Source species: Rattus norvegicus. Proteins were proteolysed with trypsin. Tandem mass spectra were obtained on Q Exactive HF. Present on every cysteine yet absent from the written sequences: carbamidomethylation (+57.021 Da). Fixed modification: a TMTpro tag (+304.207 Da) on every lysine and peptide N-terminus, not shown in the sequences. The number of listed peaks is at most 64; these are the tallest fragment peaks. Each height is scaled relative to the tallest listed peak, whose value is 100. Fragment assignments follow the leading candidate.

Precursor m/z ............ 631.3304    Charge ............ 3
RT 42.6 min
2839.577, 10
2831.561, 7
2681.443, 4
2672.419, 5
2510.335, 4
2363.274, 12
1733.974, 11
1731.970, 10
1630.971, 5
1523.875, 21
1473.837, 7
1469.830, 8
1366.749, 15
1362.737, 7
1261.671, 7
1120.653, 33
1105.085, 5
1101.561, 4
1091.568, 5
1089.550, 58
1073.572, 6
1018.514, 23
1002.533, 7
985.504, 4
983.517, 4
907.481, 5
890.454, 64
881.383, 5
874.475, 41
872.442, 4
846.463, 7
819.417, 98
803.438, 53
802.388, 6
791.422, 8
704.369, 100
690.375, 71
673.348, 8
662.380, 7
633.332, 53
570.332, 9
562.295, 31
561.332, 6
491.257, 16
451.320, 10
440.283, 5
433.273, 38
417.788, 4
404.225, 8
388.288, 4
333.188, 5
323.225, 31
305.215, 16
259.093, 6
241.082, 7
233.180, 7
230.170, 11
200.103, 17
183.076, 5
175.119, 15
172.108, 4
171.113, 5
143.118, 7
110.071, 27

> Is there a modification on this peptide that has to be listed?
Modifications to report: none.

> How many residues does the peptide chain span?
It contains 16 residues.

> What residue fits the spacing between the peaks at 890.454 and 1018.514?
Gap: 128.060 | Match: glutamine (Q) | Residue mass: 128.059

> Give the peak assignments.
y1 at 175.119, y3 at 333.188, y4 at 404.225, y5 at 491.257, y6 at 562.295, y7 at 633.332, y8 at 704.369, y9 at 803.438, y10 at 874.475, y11 at 1002.533, y12 at 1073.572, b1 at 433.273, b2 at 561.332, b3 at 690.375, b4 at 819.417, b5 at 890.454, b6 at 1018.514, b7 at 1089.550, y11-NH3 at 985.504, b3-NH3 at 673.348, b4-NH3 at 802.388, b5-H2O at 872.442, a3 at 662.380, a4 at 791.422, AV-CO internal at 143.118, AV internal at 171.113, AQ-CO internal at 172.108, AQ internal at 200.103, EE-H2O internal at 241.082, EE internal at 259.093, tag ion at 305.215

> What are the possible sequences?
1. QQEEAQAVAAASAASR (confidence 0.99)

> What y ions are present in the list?
y1, y3, y4, y5, y6, y7, y8, y9, y10, y11 and y12.

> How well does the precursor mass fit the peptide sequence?
That is an error of -1.4 ppm, since the calculated m/z is 631.3313.

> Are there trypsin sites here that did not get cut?
The peptide contains none.

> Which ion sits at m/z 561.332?
Assignment for m/z 561.332: b2, i.e. the first 2 residues (QQ), charge 1+.